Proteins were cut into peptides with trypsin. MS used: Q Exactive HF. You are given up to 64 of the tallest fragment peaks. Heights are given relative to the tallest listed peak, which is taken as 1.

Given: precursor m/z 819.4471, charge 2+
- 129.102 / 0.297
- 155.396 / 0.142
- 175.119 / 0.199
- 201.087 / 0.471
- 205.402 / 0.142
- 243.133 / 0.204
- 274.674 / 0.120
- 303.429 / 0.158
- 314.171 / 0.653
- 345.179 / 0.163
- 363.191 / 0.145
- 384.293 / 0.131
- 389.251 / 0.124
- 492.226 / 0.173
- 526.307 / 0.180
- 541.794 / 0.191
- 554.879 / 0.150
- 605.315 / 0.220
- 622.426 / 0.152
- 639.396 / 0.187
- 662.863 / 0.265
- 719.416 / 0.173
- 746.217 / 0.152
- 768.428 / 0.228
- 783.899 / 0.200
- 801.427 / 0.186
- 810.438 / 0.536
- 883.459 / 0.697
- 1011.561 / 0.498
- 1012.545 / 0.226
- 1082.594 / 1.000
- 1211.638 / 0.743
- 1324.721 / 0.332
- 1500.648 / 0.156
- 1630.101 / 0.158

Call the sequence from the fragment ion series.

The precursor sits at m/z 819.4471 with charge 2+, so the neutral mass is 1636.880 Da.

y series, C-terminal residue first, counted from water plus a proton (19.018):
y1 175.119: +156.101 = R
y3 389.251: +214.132 = tentatively L/I + T, order unknown
y4 526.307: +137.056 = H
y5 639.396: +113.089 = L/I
y6 768.428: +129.032 = E
y7 883.459: +115.031 = D
y8 1011.561: +128.102 = K
y9 1082.594: +71.033 = A
y10 1211.638: +129.044 = E
y11 1324.721: +113.083 = L/I
Gap from the last y ion to MH+: 313.17 = unidentified residues

b series, read from the N-terminus, starting from a proton (1.007):
b2 201.087: +200.080 = tentatively A + E, order unknown
b3 314.171: +113.084 = L/I

Sequence with mass gaps: [200.080 Da]LLEAKDELH[214.132 Da]R. I and L are not distinguished.

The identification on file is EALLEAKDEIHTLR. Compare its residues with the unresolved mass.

200.080 Da is EA, whose residues add up to 200.080.
214.132 Da is TL, whose residues add up to 214.132.
The whole peptide comes to 1636.878 Da, against 1636.880 measured.

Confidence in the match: 0.99
Peak identities: 175.119 (y1) | 201.087 (b2) | 243.133 (internal LE) | 314.171 (b3) | 389.251 (y3) | 526.307 (y4) | 541.794 (y9(2+)) | 639.396 (y5) | 662.863 (y11(2+)) | 719.416 (y12(2+)) | 768.428 (y6) | 810.438 (precursor-18(2+)) | 883.459 (y7) | 1011.561 (y8) | 1082.594 (y9) | 1211.638 (y10) | 1324.721 (y11)